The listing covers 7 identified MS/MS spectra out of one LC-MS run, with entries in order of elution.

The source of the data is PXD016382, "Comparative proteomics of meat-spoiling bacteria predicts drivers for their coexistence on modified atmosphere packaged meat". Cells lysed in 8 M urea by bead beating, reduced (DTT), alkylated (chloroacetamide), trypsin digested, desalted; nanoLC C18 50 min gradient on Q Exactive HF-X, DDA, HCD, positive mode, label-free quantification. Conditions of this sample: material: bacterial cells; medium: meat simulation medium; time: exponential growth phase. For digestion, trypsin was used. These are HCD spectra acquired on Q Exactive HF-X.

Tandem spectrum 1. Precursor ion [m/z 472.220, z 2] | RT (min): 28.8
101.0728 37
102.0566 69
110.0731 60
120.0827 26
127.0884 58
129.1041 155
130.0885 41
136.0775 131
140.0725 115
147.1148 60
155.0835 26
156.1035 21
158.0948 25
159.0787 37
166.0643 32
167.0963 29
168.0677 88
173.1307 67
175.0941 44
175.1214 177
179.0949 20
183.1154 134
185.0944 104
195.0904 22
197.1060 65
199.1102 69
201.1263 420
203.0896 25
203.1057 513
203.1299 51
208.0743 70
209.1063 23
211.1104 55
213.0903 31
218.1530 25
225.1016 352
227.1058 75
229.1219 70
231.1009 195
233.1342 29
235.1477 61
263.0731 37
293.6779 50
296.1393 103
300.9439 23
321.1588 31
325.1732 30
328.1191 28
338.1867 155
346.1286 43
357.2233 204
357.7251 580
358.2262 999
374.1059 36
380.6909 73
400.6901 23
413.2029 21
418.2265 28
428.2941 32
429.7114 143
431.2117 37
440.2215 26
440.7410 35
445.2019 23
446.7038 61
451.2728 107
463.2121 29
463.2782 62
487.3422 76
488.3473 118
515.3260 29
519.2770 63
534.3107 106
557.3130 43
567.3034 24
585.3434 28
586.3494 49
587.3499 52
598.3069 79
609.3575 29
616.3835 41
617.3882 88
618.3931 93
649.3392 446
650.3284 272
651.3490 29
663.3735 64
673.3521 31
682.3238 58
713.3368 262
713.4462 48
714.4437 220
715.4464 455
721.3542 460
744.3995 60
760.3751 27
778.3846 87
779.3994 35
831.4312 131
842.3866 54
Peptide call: TEDM[Oxidation]IYR [confident, 99%]
Modified residues: oxidation on M4
Measured neutral mass: 942.425 Da
Fragment ions: {"y1": 175.12, "y2": 338.19, "y3": 451.27, "y4": 598.31, "y5": 713.34, "y6": 842.39, "b2": 231.10, "b3": 346.13, "y1-NH3": 158.09, "y2-NH3": 321.16, "y4-CH4SO": 534.31, "y5-CH4SO": 649.34, "y6-CH4SO": 778.38, "b2-H2O": 213.09, "b3-H2O": 328.12, "a2": 203.11, "p-CH4SO^2+": 440.22, "p-H2O^2+": 463.21, "immonium E": 102.06, "immonium Y": 136.08}
Likely interfering peptide: ISNDSPIAK, charge 2, m/z 472.76; its peaks: y1 147.11, b2 201.13, y2 218.15, y4 428.29, y5 515.33, y7 744.40, y8 831.43

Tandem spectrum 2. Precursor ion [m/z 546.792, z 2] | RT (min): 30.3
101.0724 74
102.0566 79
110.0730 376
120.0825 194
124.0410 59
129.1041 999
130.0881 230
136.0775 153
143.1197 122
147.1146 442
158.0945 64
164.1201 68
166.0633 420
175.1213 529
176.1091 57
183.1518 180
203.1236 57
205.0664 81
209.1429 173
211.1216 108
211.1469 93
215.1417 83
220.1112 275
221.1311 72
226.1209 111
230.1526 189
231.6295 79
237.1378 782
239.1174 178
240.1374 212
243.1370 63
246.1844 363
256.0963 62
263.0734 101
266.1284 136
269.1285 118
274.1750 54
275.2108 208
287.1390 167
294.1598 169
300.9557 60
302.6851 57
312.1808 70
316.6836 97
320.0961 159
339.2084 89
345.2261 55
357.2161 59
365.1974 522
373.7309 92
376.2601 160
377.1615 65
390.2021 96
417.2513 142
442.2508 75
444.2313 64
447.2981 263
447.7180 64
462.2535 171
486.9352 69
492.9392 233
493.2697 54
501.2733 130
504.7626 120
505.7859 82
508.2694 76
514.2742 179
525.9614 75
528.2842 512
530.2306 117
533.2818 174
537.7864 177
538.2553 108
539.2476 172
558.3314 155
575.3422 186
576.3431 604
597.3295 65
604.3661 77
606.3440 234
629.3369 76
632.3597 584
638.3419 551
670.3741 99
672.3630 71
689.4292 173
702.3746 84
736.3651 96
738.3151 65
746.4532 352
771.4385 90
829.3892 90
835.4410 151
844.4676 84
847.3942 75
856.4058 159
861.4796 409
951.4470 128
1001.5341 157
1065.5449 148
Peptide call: EKVDM[Oxidation]IDVK [fairly confident, 90%]
Modified residues: oxidation on M5
Measured neutral mass: 1091.569 Da
Fragment ions: {"y1": 147.11, "y2": 246.18, "y6": 736.37, "y7": 835.44, "b3": 357.22, "b7": 847.39, "y1-H2O": 129.10, "y1-NH3": 130.09, "y6-CH4SO": 672.36, "y7-CH4SO": 771.44, "b2-H2O": 240.14, "b3-H2O": 339.21, "b7-H2O": 829.39, "a1": 102.06, "a2": 230.15, "p-H2O^2+": 537.79}

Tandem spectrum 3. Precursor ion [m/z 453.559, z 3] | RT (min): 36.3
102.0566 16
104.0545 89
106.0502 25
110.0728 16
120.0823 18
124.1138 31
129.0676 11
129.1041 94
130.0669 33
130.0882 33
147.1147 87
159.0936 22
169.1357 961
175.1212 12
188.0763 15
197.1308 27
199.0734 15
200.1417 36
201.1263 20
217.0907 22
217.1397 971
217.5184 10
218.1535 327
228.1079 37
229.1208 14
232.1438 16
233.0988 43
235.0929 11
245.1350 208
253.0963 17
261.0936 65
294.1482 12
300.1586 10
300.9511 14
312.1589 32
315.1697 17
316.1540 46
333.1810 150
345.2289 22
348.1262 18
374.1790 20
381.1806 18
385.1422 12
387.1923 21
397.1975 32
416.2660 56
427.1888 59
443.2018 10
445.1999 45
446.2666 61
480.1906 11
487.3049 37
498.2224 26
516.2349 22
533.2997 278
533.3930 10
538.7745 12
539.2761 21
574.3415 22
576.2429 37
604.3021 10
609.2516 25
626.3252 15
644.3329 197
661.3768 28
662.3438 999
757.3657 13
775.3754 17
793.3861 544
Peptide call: HDTWSASSAALGR [fairly confident, 90%]
Modified residues: none
Measured neutral mass: 1357.655 Da
Fragment ions: {"y1": 175.12, "y2": 232.14, "y3": 345.23, "y4": 416.27, "y5": 487.30, "y6": 574.34, "y7": 661.38, "b2": 253.10, "b5-H2O": 609.25, "immonium H": 110.07, "immonium W": 159.09}
Likely interfering peptide: LMESLDAK, charge 2, m/z 453.74; its peaks: y1 147.11, y2 218.15, b2 245.14, y3 333.18, b3 374.18, y4 446.27, y5 533.30, y6 662.34, y7 793.39

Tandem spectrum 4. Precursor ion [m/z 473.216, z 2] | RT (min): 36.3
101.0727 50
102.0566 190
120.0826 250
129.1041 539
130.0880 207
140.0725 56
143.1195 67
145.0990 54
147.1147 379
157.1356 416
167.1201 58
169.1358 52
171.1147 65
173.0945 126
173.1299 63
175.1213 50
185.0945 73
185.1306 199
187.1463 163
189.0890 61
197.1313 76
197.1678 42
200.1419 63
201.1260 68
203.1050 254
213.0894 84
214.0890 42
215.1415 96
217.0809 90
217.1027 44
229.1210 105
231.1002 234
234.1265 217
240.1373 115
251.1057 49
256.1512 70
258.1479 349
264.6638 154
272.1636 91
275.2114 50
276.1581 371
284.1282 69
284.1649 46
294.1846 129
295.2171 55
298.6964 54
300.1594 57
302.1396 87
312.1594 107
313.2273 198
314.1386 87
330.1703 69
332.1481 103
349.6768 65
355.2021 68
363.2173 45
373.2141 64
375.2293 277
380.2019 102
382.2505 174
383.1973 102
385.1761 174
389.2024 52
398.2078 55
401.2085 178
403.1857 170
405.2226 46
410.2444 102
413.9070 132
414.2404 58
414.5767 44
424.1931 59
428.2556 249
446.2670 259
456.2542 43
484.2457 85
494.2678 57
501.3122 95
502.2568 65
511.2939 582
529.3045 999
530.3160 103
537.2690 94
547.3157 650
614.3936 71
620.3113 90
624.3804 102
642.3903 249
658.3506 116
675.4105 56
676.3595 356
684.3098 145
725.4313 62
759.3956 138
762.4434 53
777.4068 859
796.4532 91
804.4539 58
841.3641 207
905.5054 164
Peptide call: NFM[Oxidation]NEFK [fairly confident, 90%]
Modified residues: oxidation on M3
Source protein: Large-conductance mechanosensitive channel (mscL, A0AAW8R5J8)
Protein positions: 4-10
Measured neutral mass: 944.417 Da
Fragment ions: {"y1": 147.11, "y2": 294.18, "y4": 537.27, "y5": 684.31, "y1-NH3": 130.09, "a2": 234.13, "immonium F": 120.08}

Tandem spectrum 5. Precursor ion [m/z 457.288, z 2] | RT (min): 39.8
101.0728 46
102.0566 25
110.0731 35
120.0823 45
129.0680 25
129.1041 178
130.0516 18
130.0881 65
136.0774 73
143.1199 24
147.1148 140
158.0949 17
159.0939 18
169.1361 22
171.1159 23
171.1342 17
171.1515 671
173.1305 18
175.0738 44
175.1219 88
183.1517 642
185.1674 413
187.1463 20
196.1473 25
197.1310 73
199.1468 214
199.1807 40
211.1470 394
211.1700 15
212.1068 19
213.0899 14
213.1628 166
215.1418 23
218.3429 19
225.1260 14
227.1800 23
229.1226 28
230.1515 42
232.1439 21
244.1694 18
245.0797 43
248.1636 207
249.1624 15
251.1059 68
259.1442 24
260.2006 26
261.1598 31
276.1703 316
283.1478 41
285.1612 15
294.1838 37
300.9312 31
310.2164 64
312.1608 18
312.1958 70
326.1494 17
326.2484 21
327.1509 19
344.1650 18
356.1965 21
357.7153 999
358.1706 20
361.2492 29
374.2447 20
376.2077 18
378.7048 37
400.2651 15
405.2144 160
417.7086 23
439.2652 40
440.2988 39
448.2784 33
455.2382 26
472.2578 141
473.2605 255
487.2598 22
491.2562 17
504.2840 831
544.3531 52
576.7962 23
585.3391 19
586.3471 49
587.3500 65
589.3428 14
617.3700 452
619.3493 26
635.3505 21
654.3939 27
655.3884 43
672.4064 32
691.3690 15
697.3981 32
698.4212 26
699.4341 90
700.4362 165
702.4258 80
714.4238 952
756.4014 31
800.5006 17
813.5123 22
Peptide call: QIQGINLK [fairly confident, 90%]
Modified residues: none
Measured neutral mass: 912.561 Da
Fragment ions: {"y1": 147.11, "y2": 260.20, "y3": 374.24, "y4^2+": 244.17, "y5": 544.35, "y6": 672.41, "y1-H2O": 129.10, "y1-NH3": 130.09, "y6-NH3": 655.39, "b2-NH3": 225.13, "a1": 101.07, "p-H2O^2+": 448.28}
Likely interfering peptide: VVPLVETR, charge 2, m/z 456.79; its peaks: y1 175.12, b2 199.15, y2 276.17, y3 405.21, y4 504.28, y5 617.37, y6 714.42

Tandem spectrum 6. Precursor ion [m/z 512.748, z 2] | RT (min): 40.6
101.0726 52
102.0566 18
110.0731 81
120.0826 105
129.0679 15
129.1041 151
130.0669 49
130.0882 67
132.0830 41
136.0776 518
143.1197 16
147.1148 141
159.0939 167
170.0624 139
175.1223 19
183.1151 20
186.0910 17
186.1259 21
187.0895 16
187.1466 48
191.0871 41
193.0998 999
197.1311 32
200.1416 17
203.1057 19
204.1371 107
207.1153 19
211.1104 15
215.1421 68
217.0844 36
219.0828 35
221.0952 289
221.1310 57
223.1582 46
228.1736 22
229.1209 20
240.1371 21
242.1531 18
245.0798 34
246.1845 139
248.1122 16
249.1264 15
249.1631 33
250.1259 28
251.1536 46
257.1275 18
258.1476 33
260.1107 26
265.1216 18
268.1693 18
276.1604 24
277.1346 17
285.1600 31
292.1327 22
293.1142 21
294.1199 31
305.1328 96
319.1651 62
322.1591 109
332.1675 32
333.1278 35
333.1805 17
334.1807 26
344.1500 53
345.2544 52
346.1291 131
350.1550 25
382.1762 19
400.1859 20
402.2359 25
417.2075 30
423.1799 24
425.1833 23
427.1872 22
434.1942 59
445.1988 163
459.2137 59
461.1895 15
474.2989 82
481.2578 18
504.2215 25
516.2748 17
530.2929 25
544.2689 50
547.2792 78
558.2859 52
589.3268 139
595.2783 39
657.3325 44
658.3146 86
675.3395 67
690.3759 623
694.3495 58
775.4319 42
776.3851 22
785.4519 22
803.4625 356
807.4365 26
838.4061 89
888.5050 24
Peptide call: WYQLDDGK [confident, 99%]
Modified residues: none
Measured neutral mass: 1023.481 Da
Fragment ions: {"y1": 147.11, "y2": 204.14, "y3": 319.17, "y4": 434.19, "y5": 547.28, "y6": 675.34, "y7": 838.41, "b2": 350.16, "y1-H2O": 129.10, "y1-NH3": 130.09, "y2-H2O": 186.13, "y6-H2O": 657.33, "y6-NH3": 658.31, "b3-NH3": 461.19, "a2": 322.16, "internal LDD": 344.15, "immonium Q": 101.07, "immonium Y": 136.08, "immonium W": 159.09}
Likely interfering peptide: GYITDEVVK, charge 2, m/z 512.28; its peaks: b2 221.10, y2 246.18, b3 334.18, y3 345.25, y4 474.30, y5 589.33, y6 690.38, y7 803.46

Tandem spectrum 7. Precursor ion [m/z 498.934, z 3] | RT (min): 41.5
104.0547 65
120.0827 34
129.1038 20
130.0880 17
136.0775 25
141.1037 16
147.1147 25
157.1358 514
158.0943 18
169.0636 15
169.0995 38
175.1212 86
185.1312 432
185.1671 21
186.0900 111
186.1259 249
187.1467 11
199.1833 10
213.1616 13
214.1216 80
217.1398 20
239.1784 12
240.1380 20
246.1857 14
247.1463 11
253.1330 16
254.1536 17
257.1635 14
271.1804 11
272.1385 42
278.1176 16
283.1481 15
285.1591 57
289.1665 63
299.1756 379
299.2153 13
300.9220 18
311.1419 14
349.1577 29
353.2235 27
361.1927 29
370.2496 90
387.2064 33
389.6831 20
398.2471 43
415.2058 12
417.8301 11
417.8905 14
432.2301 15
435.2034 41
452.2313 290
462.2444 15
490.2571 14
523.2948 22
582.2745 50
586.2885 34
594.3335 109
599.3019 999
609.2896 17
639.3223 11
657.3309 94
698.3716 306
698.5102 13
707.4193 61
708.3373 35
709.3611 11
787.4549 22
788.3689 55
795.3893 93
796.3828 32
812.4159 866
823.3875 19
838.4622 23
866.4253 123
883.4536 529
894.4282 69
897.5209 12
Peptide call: KAAEEGAMIANYVK [fairly confident, 90%]
Modified residues: none
Measured neutral mass: 1493.780 Da
Fragment ions: {"y1": 147.11, "y2": 246.19, "y4": 523.29, "y5": 594.33, "y6": 707.42, "y7": 838.46, "b3": 271.18, "b6": 586.29, "b7": 657.33, "b8": 788.37, "y1-H2O": 129.10, "y1-NH3": 130.09, "b3-NH3": 254.15, "b7-H2O": 639.32, "b9-H2O": 883.45, "immonium M": 104.05, "immonium Y": 136.08}
Likely interfering peptide: IANVFYNR, charge 2, m/z 498.77; its peaks: y1 175.12, b2 185.13, y2 289.17, b3 299.18, b4 398.25, y3 452.23, y4 599.30, y5 698.37, y6 812.42